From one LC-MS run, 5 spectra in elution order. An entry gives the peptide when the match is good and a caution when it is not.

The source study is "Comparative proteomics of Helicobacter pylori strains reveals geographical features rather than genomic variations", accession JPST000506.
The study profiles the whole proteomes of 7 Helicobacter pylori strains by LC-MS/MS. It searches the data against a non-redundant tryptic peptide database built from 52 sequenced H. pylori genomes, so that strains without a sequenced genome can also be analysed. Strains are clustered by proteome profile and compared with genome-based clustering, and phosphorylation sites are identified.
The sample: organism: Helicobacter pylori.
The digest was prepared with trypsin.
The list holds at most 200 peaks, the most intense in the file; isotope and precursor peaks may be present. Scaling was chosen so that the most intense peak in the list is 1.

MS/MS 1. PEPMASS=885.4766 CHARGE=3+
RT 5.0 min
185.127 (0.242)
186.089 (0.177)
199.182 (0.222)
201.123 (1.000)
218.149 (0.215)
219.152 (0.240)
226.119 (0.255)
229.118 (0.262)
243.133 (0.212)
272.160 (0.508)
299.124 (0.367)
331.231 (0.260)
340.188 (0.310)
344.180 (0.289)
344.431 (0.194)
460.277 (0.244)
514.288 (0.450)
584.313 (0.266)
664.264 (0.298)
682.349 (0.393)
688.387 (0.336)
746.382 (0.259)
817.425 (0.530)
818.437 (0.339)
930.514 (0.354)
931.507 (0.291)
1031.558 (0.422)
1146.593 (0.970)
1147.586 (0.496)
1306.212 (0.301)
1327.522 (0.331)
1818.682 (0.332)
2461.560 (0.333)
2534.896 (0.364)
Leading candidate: SIALELSPLEVQDIDTLEDLELAK, probability 0.90
Assigned peaks:
201.123  b2
1146.593  y10
817.425  y7
272.160  b3
514.288  b5
1031.558  y9
930.514  y8
688.387  y6
340.188  int. PLE
344.180  int. TLE
229.118  int. EV
331.231  y3
460.277  y4
185.127  int. IA
218.149  y2
243.133  int. LE

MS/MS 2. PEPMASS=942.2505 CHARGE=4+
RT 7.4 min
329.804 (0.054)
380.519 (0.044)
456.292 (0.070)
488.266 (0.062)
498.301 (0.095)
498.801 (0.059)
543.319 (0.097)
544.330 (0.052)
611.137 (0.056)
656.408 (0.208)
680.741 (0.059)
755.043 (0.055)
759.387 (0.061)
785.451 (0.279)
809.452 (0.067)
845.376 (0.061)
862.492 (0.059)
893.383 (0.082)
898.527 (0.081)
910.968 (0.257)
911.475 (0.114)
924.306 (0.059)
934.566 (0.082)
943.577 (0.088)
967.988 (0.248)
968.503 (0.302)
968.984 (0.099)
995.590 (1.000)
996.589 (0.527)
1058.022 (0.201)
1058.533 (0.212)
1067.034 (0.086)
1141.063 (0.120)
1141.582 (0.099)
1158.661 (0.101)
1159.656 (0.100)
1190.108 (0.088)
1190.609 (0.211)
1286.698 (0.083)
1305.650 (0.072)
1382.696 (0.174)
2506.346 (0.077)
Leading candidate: [+57.0215]-LLAEAFDHFVEHQLINPTFVTQYPIEISPLAR, probability 0.15; else LLAEAFDH[+57.0215]FVEHQLINPTFVTQYPIEISPLAR, probability 0.10; else LLAEAFDHFVEH[+57.0215]QLINPTFVTQYPIEISPLAR, probability 0.10; else something else, probability 0.65
The doubt is over which residue is modified.
Assigned peaks, taking the likeliest candidate:
995.590  y9
996.589  y9 iso1
785.451  y7
910.968  b15²⁺
967.988  b16²⁺
1190.609  b20²⁺ iso1
656.408  y6
1058.022  b18-H2O²⁺
911.475  b15²⁺ iso1
1158.661  y10
1159.656  y10 iso1
543.319  y5
498.301  y9²⁺
1190.108  b20²⁺
1067.034  b18²⁺
1286.698  y11
898.527  y8
456.292  y4
498.801  y9²⁺ iso1

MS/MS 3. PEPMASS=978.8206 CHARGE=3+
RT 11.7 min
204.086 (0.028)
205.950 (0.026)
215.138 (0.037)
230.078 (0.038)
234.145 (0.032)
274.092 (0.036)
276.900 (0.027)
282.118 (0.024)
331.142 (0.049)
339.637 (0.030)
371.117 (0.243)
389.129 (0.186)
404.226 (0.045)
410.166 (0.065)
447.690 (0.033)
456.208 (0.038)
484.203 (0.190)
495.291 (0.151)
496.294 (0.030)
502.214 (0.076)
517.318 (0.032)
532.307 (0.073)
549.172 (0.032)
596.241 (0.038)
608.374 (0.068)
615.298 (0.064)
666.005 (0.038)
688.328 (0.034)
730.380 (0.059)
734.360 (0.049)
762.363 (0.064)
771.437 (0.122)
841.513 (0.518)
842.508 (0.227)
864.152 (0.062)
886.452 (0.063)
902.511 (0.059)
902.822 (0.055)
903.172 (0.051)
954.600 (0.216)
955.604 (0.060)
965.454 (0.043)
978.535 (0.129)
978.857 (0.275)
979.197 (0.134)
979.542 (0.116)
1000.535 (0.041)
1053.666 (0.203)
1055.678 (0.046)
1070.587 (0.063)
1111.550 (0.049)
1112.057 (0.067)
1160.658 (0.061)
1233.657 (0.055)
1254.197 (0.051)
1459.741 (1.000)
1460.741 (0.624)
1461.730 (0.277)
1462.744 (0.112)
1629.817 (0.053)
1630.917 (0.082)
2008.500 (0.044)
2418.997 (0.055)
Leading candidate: DGDTILVGGFGLC[+57.0215]GIPEYAIDYIYK[+57.0215]K, probability 0.35; else something else, probability 0.65
Assigned peaks:
1459.741  y11
1460.741  y11 iso1
371.117  b4-H2O
484.203  b5-H2O
389.129  b4
495.291  y3
771.437  y5
502.214  b5
608.374  y4
615.298  b6
886.452  y6
1070.587  y8
730.380  y11²⁺
1233.657  y9
331.142  int. GLC[+57.0215]
215.138  int. TI
496.294  y3 iso1

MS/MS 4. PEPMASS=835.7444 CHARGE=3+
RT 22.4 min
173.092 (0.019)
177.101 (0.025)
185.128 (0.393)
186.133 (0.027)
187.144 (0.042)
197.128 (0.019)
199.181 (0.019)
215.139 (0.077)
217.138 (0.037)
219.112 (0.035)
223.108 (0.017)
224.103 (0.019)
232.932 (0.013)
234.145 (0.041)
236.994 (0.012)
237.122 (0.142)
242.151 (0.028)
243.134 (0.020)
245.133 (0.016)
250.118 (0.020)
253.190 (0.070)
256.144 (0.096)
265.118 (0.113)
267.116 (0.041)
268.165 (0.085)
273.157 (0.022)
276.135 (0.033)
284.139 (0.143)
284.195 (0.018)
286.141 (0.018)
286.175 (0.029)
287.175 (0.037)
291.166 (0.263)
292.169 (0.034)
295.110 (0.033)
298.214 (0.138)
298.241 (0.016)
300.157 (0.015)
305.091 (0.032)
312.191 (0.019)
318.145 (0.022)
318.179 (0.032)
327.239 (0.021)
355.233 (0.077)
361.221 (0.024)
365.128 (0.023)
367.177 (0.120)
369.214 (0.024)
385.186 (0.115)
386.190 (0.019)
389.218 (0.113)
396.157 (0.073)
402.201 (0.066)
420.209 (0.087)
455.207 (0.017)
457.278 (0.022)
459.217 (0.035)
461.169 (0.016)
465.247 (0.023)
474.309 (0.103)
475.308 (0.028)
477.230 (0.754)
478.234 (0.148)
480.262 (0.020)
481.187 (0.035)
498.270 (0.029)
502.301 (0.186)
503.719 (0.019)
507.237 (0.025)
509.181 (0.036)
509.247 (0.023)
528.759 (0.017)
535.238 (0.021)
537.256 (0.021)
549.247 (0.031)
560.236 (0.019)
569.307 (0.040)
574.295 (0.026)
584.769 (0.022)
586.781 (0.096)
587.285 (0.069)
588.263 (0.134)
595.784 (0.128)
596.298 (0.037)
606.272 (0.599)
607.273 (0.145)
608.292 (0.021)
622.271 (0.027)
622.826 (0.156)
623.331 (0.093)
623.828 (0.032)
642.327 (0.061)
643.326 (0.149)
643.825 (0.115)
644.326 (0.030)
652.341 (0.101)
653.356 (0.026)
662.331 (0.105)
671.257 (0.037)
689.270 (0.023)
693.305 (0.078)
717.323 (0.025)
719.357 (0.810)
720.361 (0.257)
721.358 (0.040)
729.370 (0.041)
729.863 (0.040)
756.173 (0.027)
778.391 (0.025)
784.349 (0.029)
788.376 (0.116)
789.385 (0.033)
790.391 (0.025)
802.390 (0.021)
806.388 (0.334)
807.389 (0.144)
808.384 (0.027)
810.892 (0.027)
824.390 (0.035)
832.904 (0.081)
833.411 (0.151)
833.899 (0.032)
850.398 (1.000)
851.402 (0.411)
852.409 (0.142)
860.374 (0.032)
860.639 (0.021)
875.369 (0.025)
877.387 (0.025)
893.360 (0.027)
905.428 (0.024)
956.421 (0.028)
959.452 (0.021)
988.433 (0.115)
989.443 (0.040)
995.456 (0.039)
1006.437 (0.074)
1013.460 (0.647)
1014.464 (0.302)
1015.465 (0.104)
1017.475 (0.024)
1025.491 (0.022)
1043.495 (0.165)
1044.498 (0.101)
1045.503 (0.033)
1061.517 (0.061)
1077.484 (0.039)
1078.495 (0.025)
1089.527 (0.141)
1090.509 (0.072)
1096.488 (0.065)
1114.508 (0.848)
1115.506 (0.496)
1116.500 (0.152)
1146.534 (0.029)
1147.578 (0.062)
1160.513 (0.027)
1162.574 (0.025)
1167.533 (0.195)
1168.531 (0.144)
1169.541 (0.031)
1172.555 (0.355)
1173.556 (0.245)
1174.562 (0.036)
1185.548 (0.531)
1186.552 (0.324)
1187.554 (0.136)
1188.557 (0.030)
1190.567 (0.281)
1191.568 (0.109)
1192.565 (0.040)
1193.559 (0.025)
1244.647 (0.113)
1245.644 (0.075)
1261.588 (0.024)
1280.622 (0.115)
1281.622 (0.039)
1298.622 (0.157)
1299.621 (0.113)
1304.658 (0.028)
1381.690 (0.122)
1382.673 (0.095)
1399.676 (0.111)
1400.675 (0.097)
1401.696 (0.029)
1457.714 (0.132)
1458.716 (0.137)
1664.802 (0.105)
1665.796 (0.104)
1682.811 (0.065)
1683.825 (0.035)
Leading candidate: ALIGFC[+57.0215]GSPW[+15.9949]TLATYMIEGEGSK isolated at M+1, probability 0.75; else ALIGFC[+57.0215]GSP[+15.9949]WTLATYMIEGEGSK isolated at M+1, probability 0.15
The doubt is over which residue is modified.
Assigned peaks, taking the likeliest candidate:
850.398  y8
1114.508  y10
719.357  b7
477.230  y5
1013.460  y9
606.272  y6
1185.548  y11
1115.506  y10 iso1
851.402  y8 iso1
185.128  b2
806.388  b8
1186.552  y11 iso1
1014.464  y9 iso1
291.166  y3
720.361  b7 iso1
1167.533  y11-H2O
502.301  b5
1298.622  y12
1116.500  y10 iso2
478.234  y5 iso1
607.273  y6 iso1
1168.531  y11-H2O iso1
807.389  b8 iso1
237.122  int. TY-CO
852.409  y8 iso2
298.214  b3
1187.554  y11 iso2
588.263  y6-H2O
788.376  b8-H2O
1280.622  y12-H2O
1299.621  y12 iso1
265.118  int. TY
1399.676  y13
662.331  b6
1015.465  y9 iso2
474.309  a5
1400.675  y13 iso1
420.209  y4
268.165  int. TLA-H2O
215.139  int. TL
355.233  b4
396.157  int. TYM
402.201  y4-H2O
1096.488  y10-H2O
187.144  int. TL-CO
267.116  int. YM-CO
234.145  y2
1281.622  y12-H2O iso1
995.456  y9-H2O
217.138  int. MI-CO
459.217  y5-H2O
292.169  y3 iso1
295.110  int. YM
789.385  b8-H2O iso1
305.091  int. C[+57.0215]GS
318.179  int. IGF
1169.541  y11-H2O iso2
549.247  y10-NH3²⁺
1188.557  y11 iso3
286.175  int. TLA
475.308  a5 iso1
186.133  b2 iso1
778.391  a8
507.237  y9²⁺
790.391  b8-H2O iso2
365.128  int. GFC[+57.0215]
273.157  y3-H2O
327.239  a4
243.134  int. IE
173.092  int. AT
197.128  int. TL-H2O
284.195  int. LIG
245.133  int. MI
300.157  int. IEG

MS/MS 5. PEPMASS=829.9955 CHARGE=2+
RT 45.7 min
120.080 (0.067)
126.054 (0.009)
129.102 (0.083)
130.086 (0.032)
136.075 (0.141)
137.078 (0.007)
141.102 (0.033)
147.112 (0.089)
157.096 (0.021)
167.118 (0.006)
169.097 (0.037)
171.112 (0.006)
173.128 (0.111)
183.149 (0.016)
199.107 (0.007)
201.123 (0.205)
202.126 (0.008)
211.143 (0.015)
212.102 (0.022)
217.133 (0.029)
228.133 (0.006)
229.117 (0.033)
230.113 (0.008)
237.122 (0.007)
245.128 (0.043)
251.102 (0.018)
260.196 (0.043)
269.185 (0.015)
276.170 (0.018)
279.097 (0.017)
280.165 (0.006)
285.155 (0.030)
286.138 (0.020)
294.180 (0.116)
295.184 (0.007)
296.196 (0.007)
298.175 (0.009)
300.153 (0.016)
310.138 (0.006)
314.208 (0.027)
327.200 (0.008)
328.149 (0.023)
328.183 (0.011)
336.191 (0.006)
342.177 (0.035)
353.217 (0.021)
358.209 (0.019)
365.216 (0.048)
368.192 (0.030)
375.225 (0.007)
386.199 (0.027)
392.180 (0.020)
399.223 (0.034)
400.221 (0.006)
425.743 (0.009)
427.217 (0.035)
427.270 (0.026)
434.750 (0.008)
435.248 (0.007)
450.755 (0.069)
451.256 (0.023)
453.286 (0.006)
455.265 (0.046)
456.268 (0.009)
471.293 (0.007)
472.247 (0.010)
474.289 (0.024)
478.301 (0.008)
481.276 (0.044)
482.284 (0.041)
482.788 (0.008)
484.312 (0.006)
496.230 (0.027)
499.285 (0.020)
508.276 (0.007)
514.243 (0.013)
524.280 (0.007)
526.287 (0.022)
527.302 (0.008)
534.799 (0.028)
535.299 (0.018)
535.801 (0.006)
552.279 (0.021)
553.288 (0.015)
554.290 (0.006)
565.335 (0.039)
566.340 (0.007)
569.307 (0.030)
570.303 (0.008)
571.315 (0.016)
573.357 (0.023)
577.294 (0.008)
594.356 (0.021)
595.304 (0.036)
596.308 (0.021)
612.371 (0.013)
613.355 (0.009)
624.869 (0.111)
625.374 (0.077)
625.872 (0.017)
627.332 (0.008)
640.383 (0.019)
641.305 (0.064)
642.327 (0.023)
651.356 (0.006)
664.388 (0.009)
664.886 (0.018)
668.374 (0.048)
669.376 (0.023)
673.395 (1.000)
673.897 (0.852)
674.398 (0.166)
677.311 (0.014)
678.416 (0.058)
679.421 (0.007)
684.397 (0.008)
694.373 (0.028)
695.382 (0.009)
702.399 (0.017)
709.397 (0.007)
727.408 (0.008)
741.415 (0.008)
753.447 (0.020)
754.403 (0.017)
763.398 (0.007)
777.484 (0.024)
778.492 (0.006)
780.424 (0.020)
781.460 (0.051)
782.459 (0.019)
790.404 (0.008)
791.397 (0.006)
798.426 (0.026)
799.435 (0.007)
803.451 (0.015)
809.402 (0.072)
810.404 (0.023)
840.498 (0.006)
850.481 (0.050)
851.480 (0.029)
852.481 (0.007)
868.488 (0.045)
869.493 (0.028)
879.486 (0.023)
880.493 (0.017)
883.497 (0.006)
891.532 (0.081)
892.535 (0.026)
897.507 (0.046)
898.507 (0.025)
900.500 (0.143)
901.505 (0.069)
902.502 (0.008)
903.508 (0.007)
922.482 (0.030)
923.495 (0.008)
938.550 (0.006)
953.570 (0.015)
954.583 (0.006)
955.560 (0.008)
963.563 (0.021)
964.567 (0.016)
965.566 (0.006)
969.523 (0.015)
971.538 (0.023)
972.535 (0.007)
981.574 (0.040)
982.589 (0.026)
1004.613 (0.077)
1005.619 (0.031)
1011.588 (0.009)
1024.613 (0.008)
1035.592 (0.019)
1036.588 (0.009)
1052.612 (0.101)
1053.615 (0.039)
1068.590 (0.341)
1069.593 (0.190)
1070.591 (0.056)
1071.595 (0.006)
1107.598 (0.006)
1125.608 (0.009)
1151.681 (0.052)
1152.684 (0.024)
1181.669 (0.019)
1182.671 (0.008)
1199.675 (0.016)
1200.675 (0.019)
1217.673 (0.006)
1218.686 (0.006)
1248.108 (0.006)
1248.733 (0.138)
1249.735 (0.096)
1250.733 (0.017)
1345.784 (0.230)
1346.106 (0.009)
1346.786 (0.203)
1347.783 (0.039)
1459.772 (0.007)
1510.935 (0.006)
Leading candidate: SLLPPFLNVLSLAFK, probability 0.75; else something else, probability 0.25
Assigned peaks:
673.395  y12²⁺
673.897  y12²⁺ iso1
1345.784  y12
201.123  b2
1346.786  y12 iso1
674.398  y12²⁺ iso2
1248.733  y11
294.180  y2
173.128  a2
624.869  y11²⁺
1249.735  y11 iso1
147.112  y1
129.102  y1-H2O
891.532  y8
625.374  y11²⁺ iso1
1004.613  y9
120.080  immonium F
678.416  y6
1151.681  y10
365.216  y3
668.374  int. PPFLNV
455.265  int. LPPF
245.128  int. PF
981.574  b9
565.335  y5
1347.783  y12 iso2
342.177  int. PPF
130.086  y1-NH3
1005.619  y9 iso1
569.307  int. PPFLN
217.133  int. PF-CO
314.208  b3
892.535  y8 iso1
777.484  y7
1152.684  y10 iso1
669.376  int. PPFLNV iso1
963.563  b9-H2O
358.209  int. PFL
276.170  y2-H2O
664.886  y12-NH3²⁺
625.872  y11²⁺ iso2
1250.733  y11 iso2
183.149  int. LP-CO
964.567  b9-H2O iso1
211.143  int. LP
456.268  int. LPPF iso1
664.388  y12-H2O²⁺
478.301  y4
202.126  b2 iso1
327.200  int. LNV
295.184  y2 iso1
296.196  b3-H2O
566.340  y5 iso1
679.421  y6 iso1
228.133  int. LN
778.492  y7 iso1
965.566  b9-H2O iso2